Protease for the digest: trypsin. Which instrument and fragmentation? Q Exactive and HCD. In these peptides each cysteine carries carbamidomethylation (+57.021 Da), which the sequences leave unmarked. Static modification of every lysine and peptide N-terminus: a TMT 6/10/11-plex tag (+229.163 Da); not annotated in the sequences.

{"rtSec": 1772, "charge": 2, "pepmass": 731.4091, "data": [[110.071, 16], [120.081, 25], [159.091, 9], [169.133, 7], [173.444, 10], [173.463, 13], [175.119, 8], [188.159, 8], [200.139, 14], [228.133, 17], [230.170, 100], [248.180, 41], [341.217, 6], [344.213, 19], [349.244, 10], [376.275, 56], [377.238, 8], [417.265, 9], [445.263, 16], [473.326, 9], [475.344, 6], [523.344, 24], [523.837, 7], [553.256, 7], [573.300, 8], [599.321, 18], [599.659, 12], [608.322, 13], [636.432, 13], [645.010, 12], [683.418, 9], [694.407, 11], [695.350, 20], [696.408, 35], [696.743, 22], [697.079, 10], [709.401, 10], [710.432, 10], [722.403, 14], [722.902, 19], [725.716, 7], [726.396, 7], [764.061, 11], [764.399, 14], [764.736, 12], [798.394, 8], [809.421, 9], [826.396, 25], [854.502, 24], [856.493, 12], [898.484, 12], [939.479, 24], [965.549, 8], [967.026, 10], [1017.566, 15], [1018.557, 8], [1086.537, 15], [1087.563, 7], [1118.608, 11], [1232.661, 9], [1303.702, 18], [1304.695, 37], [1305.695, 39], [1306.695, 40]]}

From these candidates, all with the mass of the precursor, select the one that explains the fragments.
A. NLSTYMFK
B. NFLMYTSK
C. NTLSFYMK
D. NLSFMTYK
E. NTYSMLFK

Option E. Ion matches (b and y): 6 for A, 5 for B, 6 for C, 4 for D and 13 for E.

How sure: 99%
What each peak is:
mz,ion
376.275,y1 +K
523.344,y2 +F
636.432,y3 +L
854.502,y5 +SM
1017.566,y6 +Y
1118.608,y7 +T
344.213,b1 +N
445.263,b2 +T
608.322,b3 +Y
695.350,b4 +S
826.396,b5 +M
939.479,b6 +L
1086.537,b7 +F
417.265,a2
722.403,precursor-H2O++
722.902,precursor-NH3++
120.081,F immonium
230.170,intact tag